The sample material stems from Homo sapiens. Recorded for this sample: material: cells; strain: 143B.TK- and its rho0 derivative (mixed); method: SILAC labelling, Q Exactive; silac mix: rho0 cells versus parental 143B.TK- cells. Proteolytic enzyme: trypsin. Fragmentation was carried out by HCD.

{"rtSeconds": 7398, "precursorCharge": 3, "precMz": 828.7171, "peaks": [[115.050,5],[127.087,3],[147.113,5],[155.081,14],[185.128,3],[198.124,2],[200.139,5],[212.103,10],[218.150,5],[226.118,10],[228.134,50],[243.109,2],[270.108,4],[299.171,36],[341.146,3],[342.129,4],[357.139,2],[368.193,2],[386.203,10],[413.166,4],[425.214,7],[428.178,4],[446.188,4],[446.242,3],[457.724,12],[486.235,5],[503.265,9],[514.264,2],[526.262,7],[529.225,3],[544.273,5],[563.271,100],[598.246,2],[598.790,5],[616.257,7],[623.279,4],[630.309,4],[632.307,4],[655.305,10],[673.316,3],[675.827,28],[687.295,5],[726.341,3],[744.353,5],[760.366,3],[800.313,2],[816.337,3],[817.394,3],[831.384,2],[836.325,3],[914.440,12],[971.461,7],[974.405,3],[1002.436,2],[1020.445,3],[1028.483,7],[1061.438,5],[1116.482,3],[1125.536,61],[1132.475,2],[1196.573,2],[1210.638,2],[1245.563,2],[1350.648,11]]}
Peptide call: (carb)-ALASGTEASSTDPGAPGGPGGAEGPMAK (0.99)
Elemental formula: C101H162N30O41S; Error: +2.4 ppm; Intensity explained: 86%; Cleavages seen: 21 of 27; Protein: Ubiquitin-conjugating enzyme E2 S (UBE2S, Q16763); Observed mass: 2483.129 Da; Order taken from the database: G5-T6, S10-D12, P13-G14, G21-A22, P25-M26
Annotated peaks: 115.050 (b1+); 127.087 (internal PG-CO); 147.113 (y1+); 155.081 (internal PG); 185.128 (internal LA); 200.139 (a2+); 212.103 (internal PGG); 218.150 (y2+); 226.118 (internal PGA); 228.134 (b2+); 270.108 (internal DPG); 299.171 (b3+); 341.146 (internal DPGA); 368.193 (b4-H2O+); 386.203 (b4+); 425.214 (b5-H2O+); 446.242 (y4+); 457.724 (y10++); 486.235 (y11++); 503.265 (y5+); 526.262 (b6-H2O+); 544.273 (b6+); 563.271 (y13++); 598.790 (y14++); 632.307 (y6+); 655.305 (b7-H2O+); 673.316 (b7+); 675.827 (y16++); 726.341 (b8-H2O+); 744.353 (b8+); 760.366 (y8+); 817.394 (y9+); 831.384 (b9+); 914.440 (y10+); 971.461 (y11+); 1028.483 (y12+); 1116.482 (b12-H2O+); 1125.536 (y13+); 1196.573 (y14+); 1350.648 (y16+)